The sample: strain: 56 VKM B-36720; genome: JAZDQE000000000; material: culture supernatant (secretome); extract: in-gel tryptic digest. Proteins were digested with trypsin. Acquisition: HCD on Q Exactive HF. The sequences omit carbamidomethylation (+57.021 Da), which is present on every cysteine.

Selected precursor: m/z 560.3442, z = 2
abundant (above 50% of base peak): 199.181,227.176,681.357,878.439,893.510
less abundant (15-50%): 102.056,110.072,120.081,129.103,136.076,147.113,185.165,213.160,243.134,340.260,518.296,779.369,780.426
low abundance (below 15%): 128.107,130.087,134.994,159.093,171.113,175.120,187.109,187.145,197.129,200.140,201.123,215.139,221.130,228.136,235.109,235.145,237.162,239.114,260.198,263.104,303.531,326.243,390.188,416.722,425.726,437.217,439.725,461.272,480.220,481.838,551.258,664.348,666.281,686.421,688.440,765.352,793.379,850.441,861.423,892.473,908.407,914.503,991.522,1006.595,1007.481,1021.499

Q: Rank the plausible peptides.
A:
1. ILLVYGGGSIK [0.99]

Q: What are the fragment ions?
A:
147.113: y1
260.198: y2
461.272: y5
518.296: y6
681.357: y7
780.426: y8
893.510: y9
1006.595: y10
227.176: b2
340.260: b3
129.103: y1-H2O
130.087: y1-NH3
199.181: a2
185.165: int(LV-CO)
201.123: int(SI)
213.160: int(LV)
326.243: int(LLV)
136.076: imm(Y)

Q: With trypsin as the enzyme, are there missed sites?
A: No, none.

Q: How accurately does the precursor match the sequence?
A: Error +3.5 ppm vs. calculated m/z 560.3422.